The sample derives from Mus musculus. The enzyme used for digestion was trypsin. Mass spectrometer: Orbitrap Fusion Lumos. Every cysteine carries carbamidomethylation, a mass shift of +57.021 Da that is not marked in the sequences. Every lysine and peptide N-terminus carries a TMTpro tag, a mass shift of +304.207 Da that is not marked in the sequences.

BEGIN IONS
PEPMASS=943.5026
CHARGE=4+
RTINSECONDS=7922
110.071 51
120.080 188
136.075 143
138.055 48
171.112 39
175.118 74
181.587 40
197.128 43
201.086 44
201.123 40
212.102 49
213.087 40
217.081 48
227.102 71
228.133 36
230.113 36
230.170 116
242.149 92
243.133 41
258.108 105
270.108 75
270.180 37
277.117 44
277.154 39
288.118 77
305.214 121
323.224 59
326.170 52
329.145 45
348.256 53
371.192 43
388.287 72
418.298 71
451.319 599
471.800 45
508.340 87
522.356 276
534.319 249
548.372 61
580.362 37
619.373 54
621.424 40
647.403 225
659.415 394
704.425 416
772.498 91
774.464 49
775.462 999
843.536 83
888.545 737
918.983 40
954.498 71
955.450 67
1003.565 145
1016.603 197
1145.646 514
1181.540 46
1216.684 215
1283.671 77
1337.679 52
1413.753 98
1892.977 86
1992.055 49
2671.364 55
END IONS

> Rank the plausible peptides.
1. SAAIGALQEASEAYLVGLFEDTNLCAIHAK (0.99)

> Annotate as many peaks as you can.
{"immonium H": 110.071, "immonium F": 120.080, "immonium Y": 136.075, "int(IG)": 171.112, "int(EA)": 201.086, "int(SE)": 217.081, "int(NL)": 228.133, "int(QE-CO)": 230.113, "int(LQ)": 242.149, "int(QE)": 258.108, "int(EAS-H2O)": 270.108, "int(LVG)": 270.180, "int(FE)": 277.117, "int(YL)": 277.154, "int(EAS)": 288.118, "whole tag": 305.214, "int(QEA)": 329.145, "int(LQE)": 371.192, "y1": 451.319, "y2": 522.356, "b3": 534.319, "b4": 647.403, "y3": 659.415, "b5": 704.425, "y4": 772.498, "b6": 775.462, "y5": 843.536, "b7": 888.545, "y6": 1003.565, "b8": 1016.603, "b9": 1145.646, "b10": 1216.684, "y14": 1892.977, "y15": 1992.055}

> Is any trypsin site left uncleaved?
No missed cleavages.

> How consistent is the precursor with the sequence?
That is an error of -0.9 ppm, since the calculated m/z is 943.5034.